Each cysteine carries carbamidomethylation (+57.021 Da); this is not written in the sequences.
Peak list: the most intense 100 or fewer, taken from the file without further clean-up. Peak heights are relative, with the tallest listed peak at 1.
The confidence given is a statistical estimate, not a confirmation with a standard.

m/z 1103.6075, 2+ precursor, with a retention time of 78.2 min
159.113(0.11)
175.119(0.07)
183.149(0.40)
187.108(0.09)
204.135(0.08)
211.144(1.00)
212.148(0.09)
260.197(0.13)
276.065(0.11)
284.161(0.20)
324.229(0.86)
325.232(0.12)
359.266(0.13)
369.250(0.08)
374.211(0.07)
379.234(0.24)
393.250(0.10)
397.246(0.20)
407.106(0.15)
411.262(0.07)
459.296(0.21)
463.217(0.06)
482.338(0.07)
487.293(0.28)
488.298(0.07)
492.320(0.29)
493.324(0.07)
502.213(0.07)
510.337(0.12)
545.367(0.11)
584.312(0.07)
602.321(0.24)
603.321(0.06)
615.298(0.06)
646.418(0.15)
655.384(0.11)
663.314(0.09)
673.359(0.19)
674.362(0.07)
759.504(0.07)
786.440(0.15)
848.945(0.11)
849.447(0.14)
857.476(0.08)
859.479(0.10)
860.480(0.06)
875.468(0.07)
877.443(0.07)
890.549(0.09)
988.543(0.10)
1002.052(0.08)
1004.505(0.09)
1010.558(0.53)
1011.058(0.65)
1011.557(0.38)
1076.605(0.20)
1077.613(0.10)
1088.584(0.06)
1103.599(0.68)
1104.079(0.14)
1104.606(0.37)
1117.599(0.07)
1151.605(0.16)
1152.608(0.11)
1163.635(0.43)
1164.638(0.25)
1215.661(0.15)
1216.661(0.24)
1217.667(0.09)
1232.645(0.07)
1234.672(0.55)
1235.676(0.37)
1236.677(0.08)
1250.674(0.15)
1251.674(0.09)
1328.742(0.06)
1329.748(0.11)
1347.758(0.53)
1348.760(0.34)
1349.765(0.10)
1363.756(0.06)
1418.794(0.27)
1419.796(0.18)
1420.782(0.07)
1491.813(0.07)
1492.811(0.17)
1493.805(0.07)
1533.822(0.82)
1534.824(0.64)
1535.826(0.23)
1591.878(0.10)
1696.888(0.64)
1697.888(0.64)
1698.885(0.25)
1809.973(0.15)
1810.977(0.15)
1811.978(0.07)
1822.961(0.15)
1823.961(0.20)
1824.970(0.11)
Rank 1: SVPLLYN[Deamidated]ALASGEMLTSVVLK (confident)
Formula: C100H168N22O31S
Mass error: +1.7 ppm
Explained intensity: 77%
Cleavages seen: 15 of 20
Organism: Photorhabdus laumondii
Measured neutral mass: 2205.200 Da
Order not shown by the fragments: S1-V2, G12-M14, S17-V18, L20-K21
Ion assignments:
- a2, 159.11
- internal PL-CO, 183.15
- b2, 187.11
- internal PL, 211.14
- internal PL M+1, 212.15
- y2, 260.20
- b3, 284.16
- internal PLL, 324.23
- internal PLL M+1, 325.23
- y3, 359.27
- a4, 369.25
- b4-H2O, 379.23
- b4, 397.25
- internal LYN[Deamidated]A, 463.22
- internal PLLY, 487.29
- internal PLLY M+1, 488.30
- b5-H2O, 492.32
- b5-H2O M+1, 493.32
- y5, 545.37
- internal PLLYN[Deamidated], 602.32
- internal PLLYN[Deamidated] M+1, 603.32
- y6, 646.42
- b6-H2O, 655.38
- internal PLLYN[Deamidated]A, 673.36
- internal PLLYN[Deamidated]A M+1, 674.36
- y7, 759.50
- y16^2, 848.95
- y16^2 M+1, 849.45
- y19-NH3^2, 1002.05
- y19^2, 1010.56
- y19^2 M+1, 1011.06
- y19^2 M+2, 1011.56
- y10, 1076.61
- y10 M+1, 1077.61
- p^2, 1103.60
- y11, 1163.64
- y11 M+1, 1164.64
- y12-H2O, 1216.66
- y12-H2O M+1, 1217.67
- y12, 1234.67
- y12 M+1, 1235.68
- y12 M+2, 1236.68
- y13-H2O, 1329.75
- y13, 1347.76
- y13 M+1, 1348.76
- y13 M+2, 1349.77
- y14, 1418.79
- y14 M+1, 1419.80
- y14 M+2, 1420.78
- y15, 1533.82
- y15 M+1, 1534.82
- y15 M+2, 1535.83
- y16, 1696.89
- y16 M+1, 1697.89
- y16 M+2, 1698.89
- y17, 1809.97
- y17 M+1, 1810.98
- y17 M+2, 1811.98

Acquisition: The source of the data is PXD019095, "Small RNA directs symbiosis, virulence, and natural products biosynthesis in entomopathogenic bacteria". The specimen is from Photorhabdus laumondii. The peptides result from digestion with trypsin. Measured on Q Exactive.